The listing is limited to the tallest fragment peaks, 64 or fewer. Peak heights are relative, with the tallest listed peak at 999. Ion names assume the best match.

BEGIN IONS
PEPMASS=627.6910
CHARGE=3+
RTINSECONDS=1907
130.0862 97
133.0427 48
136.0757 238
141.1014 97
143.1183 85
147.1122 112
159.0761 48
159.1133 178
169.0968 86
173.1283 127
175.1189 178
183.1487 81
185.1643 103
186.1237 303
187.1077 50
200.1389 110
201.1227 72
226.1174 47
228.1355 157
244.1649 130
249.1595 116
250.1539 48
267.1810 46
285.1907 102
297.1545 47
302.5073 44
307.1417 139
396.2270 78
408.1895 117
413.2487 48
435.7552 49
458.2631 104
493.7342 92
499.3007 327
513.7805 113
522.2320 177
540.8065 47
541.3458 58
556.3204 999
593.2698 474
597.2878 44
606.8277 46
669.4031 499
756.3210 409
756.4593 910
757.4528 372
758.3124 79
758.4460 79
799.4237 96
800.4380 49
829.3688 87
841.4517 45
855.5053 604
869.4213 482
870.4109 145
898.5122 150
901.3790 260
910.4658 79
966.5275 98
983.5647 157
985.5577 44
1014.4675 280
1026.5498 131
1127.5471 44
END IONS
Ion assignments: y5 (556.32); y8 (855.51); y6 (669.40); y4 (499.30); b2 (186.12); y1 (175.12); y9 (983.56); b8 (898.51); b9 (1026.55); b9^2 (513.78); b3 (285.19); y9-NH3 (966.53); b7 (799.42); b2-NH3 (169.10); b4-NH3 (396.23); b5 (541.35); b4 (413.25); y4^2 (250.15); b11^2 (606.83); b3-H2O (267.18)
Interpretation: GKVQKEEVQVSLGPQVR
Estimated confidence: almost certain, 99%
Runners-up: -
Modifications: none; Formula: C81H141N25O26; Intensity explained: 39%; Bond coverage: 11 of 16; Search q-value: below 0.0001; Neutral mass: 1880.051 Da
Likely also present: GAKPAC(cam)GSDGILYANTC(cam)K [z=3] - y1 (147.11); y2 (307.14); y3 (408.19); y4 (522.23); y5 (593.27); y7 (869.42); b10 (901.38); b11 (1014.47); b12 (1127.55)

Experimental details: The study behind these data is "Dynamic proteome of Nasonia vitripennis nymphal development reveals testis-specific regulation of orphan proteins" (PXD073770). Taxon: Nasonia vitripennis. Digestion protease: trypsin. MS instrument: Q Exactive HF.